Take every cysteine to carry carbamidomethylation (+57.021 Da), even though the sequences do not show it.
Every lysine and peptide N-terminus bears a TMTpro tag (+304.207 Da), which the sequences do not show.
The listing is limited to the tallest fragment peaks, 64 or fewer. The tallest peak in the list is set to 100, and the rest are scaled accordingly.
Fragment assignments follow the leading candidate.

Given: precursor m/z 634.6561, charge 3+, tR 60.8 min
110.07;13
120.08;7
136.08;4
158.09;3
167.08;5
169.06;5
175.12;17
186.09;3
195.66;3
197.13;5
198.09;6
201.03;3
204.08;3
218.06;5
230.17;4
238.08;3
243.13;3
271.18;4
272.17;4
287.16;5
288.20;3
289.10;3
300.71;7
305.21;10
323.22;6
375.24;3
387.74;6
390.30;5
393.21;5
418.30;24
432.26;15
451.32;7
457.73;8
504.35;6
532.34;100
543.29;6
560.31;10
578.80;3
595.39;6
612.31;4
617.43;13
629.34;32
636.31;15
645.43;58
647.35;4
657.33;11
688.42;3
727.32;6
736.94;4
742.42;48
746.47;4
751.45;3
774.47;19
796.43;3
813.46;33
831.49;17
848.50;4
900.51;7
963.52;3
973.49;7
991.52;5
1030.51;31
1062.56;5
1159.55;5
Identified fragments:
* 175.12 = y1
* 288.20 = y2
* 375.24 = y3
* 432.26 = y4
* 560.31 = y5
* 727.32 = y6
* 418.30 = b1
* 532.34 = b2
* 645.43 = b3
* 774.47 = b4
* 831.49 = b5
* 991.52 = b6
* 1062.56 = b7
* 158.09 = y1-NH3
* 271.18 = y2-NH3
* 543.29 = y5-NH3
* 629.34 = y6-H3PO4
* 742.42 = y7-H3PO4
* 813.46 = y8-H3PO4
* 1030.51 = y10-H3PO4
* 1159.55 = y11-H3PO4
* 390.30 = a1
* 504.35 = a2
* 617.43 = a3
* 746.47 = a4
* 963.52 = a6
* 186.09 = int(QG)
* 218.06 = int(GC)
* 243.13 = int(LE)
* 289.10 = int(GCA)
* 305.21 = tag ion
First choice: LNLEGCALS(+79.97)QGSLR [99%]
Theoretical neutral mass: 1900.9403 Da
Precursor error: +3.3 ppm
Share of listed intensity explained: 73%
Bond coverage: 13 of 13
From protein: Opioid growth factor receptor (OGFR, Q9NZT2)
Residues: 412-425
Species: Homo sapiens
Observed mass: 1900.946 Da
Specificity: one end was not made by the enzyme

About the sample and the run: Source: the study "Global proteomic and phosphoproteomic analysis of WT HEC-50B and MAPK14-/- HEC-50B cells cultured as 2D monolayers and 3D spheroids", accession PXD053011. The sample material stems from Homo sapiens. Recorded for this sample: strain: HEC-50B; material: cells; time: 12 days culture; extract: phosphopeptides (Fe-NTA enrichment); mixed conditions: wild type and MAPK14 knockout, 2D monolayer and 3D spheroid; fraction: 3. Protein cleavage by trypsin. Peptides were fragmented with HCD and the spectra were recorded on Orbitrap Exploris 480.